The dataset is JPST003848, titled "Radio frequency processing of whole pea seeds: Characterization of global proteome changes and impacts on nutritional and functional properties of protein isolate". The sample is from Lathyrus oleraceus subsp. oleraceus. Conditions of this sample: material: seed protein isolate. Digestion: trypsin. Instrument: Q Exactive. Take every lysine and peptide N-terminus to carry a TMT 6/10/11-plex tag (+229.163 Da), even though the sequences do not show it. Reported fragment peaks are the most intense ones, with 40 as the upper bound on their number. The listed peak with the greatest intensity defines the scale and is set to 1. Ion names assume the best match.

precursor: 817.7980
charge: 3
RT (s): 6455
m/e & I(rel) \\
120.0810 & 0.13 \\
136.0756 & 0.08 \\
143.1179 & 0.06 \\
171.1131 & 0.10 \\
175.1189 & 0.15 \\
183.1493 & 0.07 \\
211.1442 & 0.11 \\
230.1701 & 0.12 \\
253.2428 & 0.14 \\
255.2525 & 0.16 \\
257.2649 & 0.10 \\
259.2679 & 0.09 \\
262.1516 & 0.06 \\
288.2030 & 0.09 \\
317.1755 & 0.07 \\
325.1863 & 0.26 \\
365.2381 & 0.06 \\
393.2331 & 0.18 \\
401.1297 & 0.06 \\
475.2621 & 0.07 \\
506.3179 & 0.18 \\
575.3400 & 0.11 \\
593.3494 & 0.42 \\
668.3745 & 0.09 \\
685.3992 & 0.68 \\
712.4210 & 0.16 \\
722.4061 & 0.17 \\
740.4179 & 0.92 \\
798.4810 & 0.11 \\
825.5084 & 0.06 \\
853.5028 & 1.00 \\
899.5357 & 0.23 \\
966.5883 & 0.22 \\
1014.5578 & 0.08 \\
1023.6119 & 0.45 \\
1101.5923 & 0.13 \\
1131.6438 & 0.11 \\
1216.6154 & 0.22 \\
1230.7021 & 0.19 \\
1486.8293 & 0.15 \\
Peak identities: [(175.12, "y1+ +R"), (262.15, "y2+ +S"), (475.26, "y4+ +NV"), (685.40, "y6+ +PL"), (798.48, "y7+ +L"), (899.54, "y8+ +T"), (1014.56, "y9+ +D"), (1101.59, "y10+ +S"), (1216.62, "y11+ +D"), (393.23, "b1+ +Y"), (506.32, "b2+ +L"), (593.35, "b3+ +S"), (740.42, "b4+ +F"), (853.50, "b5+ +L"), (966.59, "b6+ +I"), (1023.61, "b7+ +G"), (668.37, "y6-NH3+"), (575.34, "b3-H2O+"), (722.41, "b4-H2O+"), (365.24, "a1+"), (712.42, "a4+"), (825.51, "a5+"), (143.12, "IG-CO internal"), (171.11, "IG internal"), (183.15, "LP-CO internal"), (211.14, "LP internal"), (325.19, "PLN internal"), (120.08, "immonium F"), (136.08, "immonium Y"), (230.17, "cleaved tag")]
Proposed peptide: YLSFLIGLVDSDTLPLNVSR
ID confidence: 99%
PTMs: only the fixed ones
Error: +4.0 ppm
Matched intensity: 85%
Bond coverage: 16 of 19
Neutral mass: 2450.372 Da
Stretches of unproven order: L8-V9, P15-L16, N17-V18